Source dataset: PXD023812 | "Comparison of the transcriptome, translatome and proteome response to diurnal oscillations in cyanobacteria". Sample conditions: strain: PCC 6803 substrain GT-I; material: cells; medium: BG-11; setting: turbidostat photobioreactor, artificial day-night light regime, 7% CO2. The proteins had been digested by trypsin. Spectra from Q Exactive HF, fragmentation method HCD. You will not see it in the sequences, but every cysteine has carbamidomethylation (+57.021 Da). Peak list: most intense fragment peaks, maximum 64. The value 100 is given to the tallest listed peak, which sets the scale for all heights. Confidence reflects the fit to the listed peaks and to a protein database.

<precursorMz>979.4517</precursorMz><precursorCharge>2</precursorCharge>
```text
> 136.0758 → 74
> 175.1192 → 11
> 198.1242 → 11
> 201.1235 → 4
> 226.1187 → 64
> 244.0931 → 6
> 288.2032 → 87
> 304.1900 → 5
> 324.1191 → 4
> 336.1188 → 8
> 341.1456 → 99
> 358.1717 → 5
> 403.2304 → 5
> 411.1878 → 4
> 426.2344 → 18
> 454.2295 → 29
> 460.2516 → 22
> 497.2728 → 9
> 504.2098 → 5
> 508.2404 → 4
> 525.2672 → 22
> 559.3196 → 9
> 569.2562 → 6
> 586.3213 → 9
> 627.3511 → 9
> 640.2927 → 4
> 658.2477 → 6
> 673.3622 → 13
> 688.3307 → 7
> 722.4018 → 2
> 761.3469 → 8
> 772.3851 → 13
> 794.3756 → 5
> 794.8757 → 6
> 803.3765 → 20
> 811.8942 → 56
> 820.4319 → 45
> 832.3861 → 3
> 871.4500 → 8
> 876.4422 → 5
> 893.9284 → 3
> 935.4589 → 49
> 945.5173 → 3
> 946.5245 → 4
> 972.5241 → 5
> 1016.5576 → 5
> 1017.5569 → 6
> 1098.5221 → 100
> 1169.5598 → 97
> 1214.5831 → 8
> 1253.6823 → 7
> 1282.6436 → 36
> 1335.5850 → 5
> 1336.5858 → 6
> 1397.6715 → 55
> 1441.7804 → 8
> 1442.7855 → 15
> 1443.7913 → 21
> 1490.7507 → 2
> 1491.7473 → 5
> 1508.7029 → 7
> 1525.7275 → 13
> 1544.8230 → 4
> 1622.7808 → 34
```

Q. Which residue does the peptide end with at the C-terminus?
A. R, arginine.

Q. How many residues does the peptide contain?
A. Its length is 17 residues.

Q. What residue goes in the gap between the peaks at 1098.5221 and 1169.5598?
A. Here the gap is 71.0377, a match for alanine (A) with its residue mass of 71.0371.

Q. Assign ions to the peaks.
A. y1 = 175.1192, y2 = 288.2032, y3 = 403.2304, y4 = 460.2516, y5 = 559.3196, y6 = 673.3622, y7 = 820.4319, y8 = 935.4589, y9 = 1098.5221, y10 = 1169.5598, y11 = 1282.6436, y12 = 1397.6715, y13 = 1525.7275, y14 = 1622.7808, y14++ = 811.8942, b3 = 336.1188, y13-NH3 = 1508.7029, y14-NH3++ = 803.3765, b6-H2O = 658.2477, int. PQ-CO = 198.1242, int. PQ = 226.1187, int. QD = 244.0931, int. PQD = 341.1456, int. PQDL = 454.2295, int. YPQD = 504.2098, int. PQDLA = 525.2672, int. PQDLAY = 688.3307, immonium Y = 136.0758

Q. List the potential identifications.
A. DGYPQDLAYDFNVGDLR (prob. 0.99)